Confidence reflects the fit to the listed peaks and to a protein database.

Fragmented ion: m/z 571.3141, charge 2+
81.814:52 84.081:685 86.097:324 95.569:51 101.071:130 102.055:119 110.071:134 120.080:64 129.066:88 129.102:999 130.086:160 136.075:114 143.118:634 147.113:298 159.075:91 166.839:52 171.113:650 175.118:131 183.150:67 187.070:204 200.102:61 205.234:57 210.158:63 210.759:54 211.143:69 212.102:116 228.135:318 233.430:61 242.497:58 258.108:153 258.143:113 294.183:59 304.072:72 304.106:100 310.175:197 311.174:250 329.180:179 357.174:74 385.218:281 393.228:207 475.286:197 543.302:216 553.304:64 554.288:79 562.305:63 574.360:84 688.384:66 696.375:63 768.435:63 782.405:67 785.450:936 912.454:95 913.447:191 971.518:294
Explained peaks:
m/z 84.081: immonium K-NH3
m/z 86.097: immonium L/I
m/z 101.071: immonium Q
m/z 102.055: immonium E
m/z 129.066: internal-AG
m/z 129.102: y1-H2O
m/z 130.086: y1-NH3
m/z 143.118: a2
m/z 147.113: y1
m/z 159.075: internal-GE-CO
m/z 171.113: b2
m/z 187.070: internal-GE
m/z 212.102: internal-PN
m/z 228.135: b3
m/z 258.108: internal-AGE
m/z 258.143: y2-NH3
m/z 329.180: a4
m/z 357.174: b4
m/z 393.228: y7^2
m/z 475.286: y4
m/z 562.305: prec-H2O^2
m/z 574.360: y5
m/z 785.450: y7
m/z 971.518: y9
Match: VAGEPNVSIQK, probability 99%
Modified residues: none; Molecular formula: C49H84N14O17; Share of listed intensity explained: 71%; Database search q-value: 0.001; Precursor neutral mass: 1140.614 Da

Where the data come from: The sample under study is from Maribacter sp. MAR_2009_72. The study asks how particle-associated Maribacter strains degrade laminarin without a canonical polysaccharide utilization locus. Maribacter sp. MAR_2009_72 was grown on limiting casamino acids alone or with added laminarin, glucose or galactose, in triplicate cultures, and whole-cell proteomes were compared. The sample: strain: MAR_2009_72 (DSM 29384); material: cells; medium: HaHa_100V with 0.3 g/L casamino acids; treatment: galactose; dose: 2 g/L; time: harvest at OD600 0.25. Enzymatic digestion was performed using trypsin. Acquisition details: instrument Q Exactive HF, fragmentation HCD.